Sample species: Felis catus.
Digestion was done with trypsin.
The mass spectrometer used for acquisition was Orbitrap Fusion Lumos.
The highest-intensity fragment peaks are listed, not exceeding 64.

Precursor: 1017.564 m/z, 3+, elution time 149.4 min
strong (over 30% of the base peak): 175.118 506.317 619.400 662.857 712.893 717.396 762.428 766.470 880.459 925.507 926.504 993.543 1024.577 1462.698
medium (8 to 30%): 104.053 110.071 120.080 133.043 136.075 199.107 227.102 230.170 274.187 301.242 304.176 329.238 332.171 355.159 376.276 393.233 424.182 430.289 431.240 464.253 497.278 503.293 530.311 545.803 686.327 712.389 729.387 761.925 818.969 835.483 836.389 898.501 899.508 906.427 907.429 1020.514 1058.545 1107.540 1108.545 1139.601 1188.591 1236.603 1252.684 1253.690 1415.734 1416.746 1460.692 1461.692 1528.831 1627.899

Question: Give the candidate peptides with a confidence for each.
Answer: [+229.1629]-VTASEYLPPHVVIYIDVPVPEIQSR
Confidence in the match: 99%

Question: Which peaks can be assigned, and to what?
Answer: y1 (175.118) | y4 (503.293) | y6 (729.387) | y8 (925.507) | y9 (1024.577) | y10 (1139.601) | y11 (1252.684) | y13 (1528.831) | y14 (1627.899) | b1 (329.238) | b2 (430.289) | b5 (717.396) | b6 (880.459) | b7 (993.543) | b10 2+ (662.857) | b11 2+ (712.389) | b12 2+ (761.925) | a1 (301.242) | int PE-CO (199.107) | int PE (227.102) | int PPH (332.171) | int PPHV (431.240) | int PPHVV (530.311) | imm H (110.071) | imm Y (136.075) | cleaved tag (230.170) | b12 2+ iso1 (762.428) | y11 iso1 (1253.690)
Probable second peptide in the scan: [+229.1629]-YLLFC[+57.0215]MENSAEPEQSLAC[+57.0215]QC[+57.0215]LVR, charge 3, m/z 1016.48; its peaks: y2 (274.187) | b2 (506.317) | b3 (619.400) | b4 (766.470) | y7 (906.427) | b5 (926.504) | y12 (1460.692)